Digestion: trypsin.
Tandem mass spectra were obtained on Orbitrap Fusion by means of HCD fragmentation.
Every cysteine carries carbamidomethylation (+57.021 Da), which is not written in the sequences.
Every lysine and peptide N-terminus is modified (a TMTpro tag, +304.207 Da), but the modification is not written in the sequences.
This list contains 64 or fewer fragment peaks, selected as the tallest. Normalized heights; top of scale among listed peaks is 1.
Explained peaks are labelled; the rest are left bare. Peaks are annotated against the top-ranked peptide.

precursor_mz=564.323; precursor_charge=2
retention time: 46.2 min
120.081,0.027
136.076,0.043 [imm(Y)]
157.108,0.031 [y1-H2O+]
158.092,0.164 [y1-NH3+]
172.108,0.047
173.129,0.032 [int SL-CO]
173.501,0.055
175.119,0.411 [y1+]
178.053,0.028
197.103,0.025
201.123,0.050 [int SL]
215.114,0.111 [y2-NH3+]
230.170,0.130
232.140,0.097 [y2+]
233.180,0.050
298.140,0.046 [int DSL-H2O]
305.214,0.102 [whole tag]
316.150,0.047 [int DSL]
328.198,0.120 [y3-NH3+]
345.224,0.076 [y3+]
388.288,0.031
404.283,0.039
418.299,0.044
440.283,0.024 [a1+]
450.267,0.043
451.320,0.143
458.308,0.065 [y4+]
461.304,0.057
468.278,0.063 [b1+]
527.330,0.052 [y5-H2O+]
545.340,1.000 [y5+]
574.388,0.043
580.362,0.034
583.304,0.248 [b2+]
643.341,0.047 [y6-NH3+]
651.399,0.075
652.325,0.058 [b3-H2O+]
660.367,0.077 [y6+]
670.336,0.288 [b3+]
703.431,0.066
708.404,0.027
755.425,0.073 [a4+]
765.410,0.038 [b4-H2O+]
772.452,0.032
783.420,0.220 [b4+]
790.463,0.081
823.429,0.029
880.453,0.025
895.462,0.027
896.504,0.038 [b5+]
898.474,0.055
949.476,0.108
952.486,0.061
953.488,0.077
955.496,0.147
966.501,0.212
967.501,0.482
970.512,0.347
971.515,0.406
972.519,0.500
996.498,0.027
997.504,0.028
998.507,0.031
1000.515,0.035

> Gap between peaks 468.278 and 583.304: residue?
They sit 115.026 apart, and that matches aspartate (D) (residue mass 115.027).

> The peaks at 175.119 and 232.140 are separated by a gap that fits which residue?
The match is glycine (G): gap 57.021, residue mass 57.021.

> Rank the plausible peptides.
YDSLLGR [0.99]